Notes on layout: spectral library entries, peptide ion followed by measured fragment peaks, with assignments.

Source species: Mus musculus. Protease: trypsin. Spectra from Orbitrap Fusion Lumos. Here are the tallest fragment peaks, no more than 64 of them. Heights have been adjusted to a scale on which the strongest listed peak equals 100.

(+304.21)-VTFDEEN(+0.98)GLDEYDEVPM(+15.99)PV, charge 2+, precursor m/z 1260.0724
(136.076,2) <immonium Y> / (153.102,13)
(169.133,2) / (176.037,3)
(181.097,15) / (215.139,42) <y2>
(217.100,5) <internal PM(+15.99)-28> / (230.170,2)
(245.078,5) <internal DE> / (245.095,100) <internal PM(+15.99)>
(279.098,2) <internal YD> / (298.176,1) <y3-64>
(305.214,3) <intact tag> / (344.164,2) <y3-18>
(362.175,5) <y3> / (376.288,6) <a1>
(390.129,1) <internal DEY-18> / (395.229,5) <y4-64>
(401.167,2) <internal N(+0.98)GLD> / (404.283,19) <b1>
(408.140,2) <internal DEY> / (441.216,2) <y4-18>
(459.227,26) <y4> / (505.330,7) <b2>
(530.209,2) / (558.296,1) <y5>
(624.405,2) <a3> / (634.389,2) <b3-18>
(652.399,5) <b3> / (767.425,18) <b4>
(868.471,1) <a5> / (896.467,9) <b5>
(997.515,3) <a6> / (1025.509,18) <b6>
(1122.527,1) <b7-18> / (1140.535,15) <b7>
(1197.556,7) <b8> / (1282.654,1) <a9>
(1310.641,4) <b9> / (1407.657,1) <b10-18>
(1425.669,4) <b10> / (1554.712,3) <b11>
(1832.798,2) <b13> / (1833.796,4)
(1961.840,2) <b14> / (1962.841,5)
Conf.: 98%

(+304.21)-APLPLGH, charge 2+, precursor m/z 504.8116
(110.071,38) <immonium H> / (111.073,2) <immonium H 13C>
(112.087,1) / (120.081,2)
(136.076,1) / (156.077,72) <y1>
(167.093,6) / (175.119,6)
(178.061,2) / (183.149,9) <internal PL-28>
(195.087,15) <y2-18> / (211.144,7) <internal PL>
(213.098,70) <y2> / (230.170,5)
(233.180,3) / (236.184,1)
(237.156,4) / (258.156,1)
(268.165,10) <internal PLG> / (286.175,2)
(303.177,1) / (304.231,1)
(305.214,9) <intact tag> / (308.197,2) <internal PLP>
(321.209,2) / (323.224,3)
(326.182,6) <y3> / (336.167,4)
(348.256,10) <a1> / (374.236,1)
(376.251,78) <b1> / (377.227,1)
(388.288,2) / (392.246,3)
(393.285,1) / (405.224,3) <y4-18>
(418.299,1) / (421.281,2) <internal PLPL>
(423.235,29) <y4> / (429.314,2)
(433.273,2) / (440.283,1)
(442.273,2) / (450.309,2)
(451.319,4) / (473.304,11) <b2>
(477.335,2) / (478.302,2) <internal PLPLG>
(487.322,1) / (518.306,2)
(536.320,2) <y5> / (558.393,27) <a3>
(585.379,2) / (586.388,100) <b3>
(633.371,7) <y6> / (639.450,4)
(648.313,1) / (683.440,5) <b4>
(768.528,10) <a5> / (796.523,14) <b5>
(848.476,3) / (851.487,2)
(853.544,11) <b6> / (855.505,1)
Conf.: 99%

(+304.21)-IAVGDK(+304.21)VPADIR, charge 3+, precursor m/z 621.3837
(110.071,1) / (158.092,1) <y1-17>
(175.118,11) <y1> / (230.169,5)
(232.176,1) / (270.191,1) <y2-18>
(271.175,3) <y2-17> / (284.123,2) <internal PAD>
(288.202,100) <y2> / (305.214,4) <intact tag>
(388.287,2) / (390.303,4) <a1>
(418.297,11) <b1> / (451.319,3)
(489.334,7) <b2> / (532.375,1) <internal K(+304.21)V>
(554.291,2) <y5-17> / (571.317,6) <y5>
(588.402,5) <b3> / (605.355,1) <internal GDK(+304.21)>
(704.421,1) <internal VGDK(+304.21)> / (760.450,7) <b5>
(787.468,2) / (850.999,11)
(874.527,1) / (987.534,2)
(1086.606,1) / (1102.687,6) <y7>
(1130.682,2) / (1134.694,2)
(1157.641,3) / (1192.750,7) <b6>
(1263.822,2) <a7> / (1274.733,5) <y9>
(1289.836,1) / (1290.713,1)
(1291.818,12) <b7> / (1345.768,1)
(1373.799,2) <y10> / (1413.798,5)
(1444.837,8) <y11> / (1459.906,1) <b9>
(1539.852,5) / (1547.878,3)
(1557.918,1) <b10-17> / (1574.932,44) <b10>
(1629.970,5) / (1683.970,1)
(1701.993,25) / (1703.864,1)
(1731.001,1)
Conf.: 99%

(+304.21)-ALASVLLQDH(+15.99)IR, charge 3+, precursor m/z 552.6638
(110.071,15) <immonium H> / (120.081,6)
(136.050,4) / (141.066,3)
(175.118,32) <y1> / (185.165,3)
(199.180,8) <internal LL-28> / (221.139,3)
(225.098,4) / (227.102,3)
(227.175,4) <internal LL> / (230.170,5)
(242.150,6) <internal LQ> / (244.093,6) <internal QD>
(249.134,7) / (271.176,3) <y2-17>
(288.202,23) <y2> / (305.214,5) <intact tag>
(314.182,31) / (323.225,3)
(324.205,3) / (333.670,4) <y5-18^2+>
(336.130,3) / (345.224,4)
(348.257,4) <a1> / (355.161,9)
(357.177,4) <internal LQD> / (376.251,32) <b1>
(379.135,3) / (406.220,7)
(423.246,32) <y3-18> / (430.282,3)
(441.256,34) <y3> / (451.319,5)
(461.339,3) <a2> / (489.335,40) <b2>
(492.220,3) / (522.313,4)
(538.272,9) <y4-18> / (556.282,21) <y4>
(560.372,53) <b3> / (605.304,4)
(619.409,6) <a4> / (629.393,76) <b4-18>
(646.401,4) / (647.403,100) <b4>
(649.306,4) / (666.330,20) <y5-18>
(684.341,46) <y5> / (701.393,3)
(718.477,10) <a5> / (728.461,43) <b5-18>
(745.466,3) / (746.471,69) <b5>
(762.391,4) / (779.414,18) <y6-18>
(797.424,56) <y6> / (859.555,35) <b6>
(892.497,15) <y7-18> / (910.508,35) <y7>
(972.640,5) <b7> / (1009.580,3) <y8>
(1096.609,3) <y9> / (1104.682,3)
Conf.: 90%

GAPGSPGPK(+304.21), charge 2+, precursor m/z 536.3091
(110.071,2) / (115.086,2)
(141.102,10) <internal AP-28> / (143.081,5)
(154.086,2) / (155.081,9) <internal PG>
(169.097,16) <internal AP> / (171.076,27)
(175.119,4) / (183.076,2)
(208.107,2) <b3-18> / (224.102,3) <internal PGS-18>
(226.118,16) <b3> / (228.097,4)
(230.170,7) / (242.113,3) <internal PGS>
(255.144,3) <a4> / (268.129,17)
(271.140,2) / (274.690,11)
(280.129,3) / (283.140,6) <b4>
(299.061,3) / (299.135,5) <internal GSPG>
(303.200,9) / (305.214,6) <intact tag>
(311.171,21) / (323.225,2)
(339.166,22) <internal PGSP> / (343.712,4)
(365.182,2) / (368.192,9)
(378.176,4) / (378.241,2)
(388.288,7) / (396.187,26) <internal PGSPG>
(439.230,3) <a6> / (449.270,2)
(451.319,26) <y1> / (467.223,2) <b6>
(496.252,3) <a7> / (497.305,2)
(505.818,3) / (506.311,7)
(519.830,2) / (524.245,2) <b7>
(548.373,93) <y2> / (582.287,2)
(587.384,3) <y3-18> / (605.394,100) <y3>
(618.362,2) / (676.431,34)
(686.415,2) / (773.484,64)
(783.415,2) / (786.428,2)
(788.435,6) / (830.506,23)
(911.491,3) / (916.514,3)
(925.543,3) <y7-18> / (943.552,58) <y7>
(1007.552,3) / (1014.590,2) <y8>
Conf.: 99%